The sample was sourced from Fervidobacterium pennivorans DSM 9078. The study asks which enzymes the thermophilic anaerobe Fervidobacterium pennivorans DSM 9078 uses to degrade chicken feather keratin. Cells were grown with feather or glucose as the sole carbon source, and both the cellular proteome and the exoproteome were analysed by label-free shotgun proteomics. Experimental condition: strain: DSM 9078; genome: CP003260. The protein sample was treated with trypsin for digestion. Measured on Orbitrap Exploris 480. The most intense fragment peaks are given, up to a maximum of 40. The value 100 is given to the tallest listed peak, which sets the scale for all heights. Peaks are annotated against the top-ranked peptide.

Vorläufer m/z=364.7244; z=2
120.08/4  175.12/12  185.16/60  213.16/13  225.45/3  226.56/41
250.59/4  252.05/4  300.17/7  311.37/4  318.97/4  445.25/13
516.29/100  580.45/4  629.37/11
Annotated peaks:
y1	175.12
a2	185.16
b2	213.16
y4	445.25
y5	516.29
y6	629.37
Peptide: VIAGNVR
Confidence in the match: firm
Calculated monoisotopic mass: 727.4341 Da; Precursor error: +0.2 ppm; Backbone bonds with an ion: 4 of 6; Protein match: Polymerase/histidinol phosphatase N-terminal domain-containing protein (Ferpe_0423, H9UAM0); Taxon: Fervidobacterium pennivorans; Neutral mass: 727.434 Da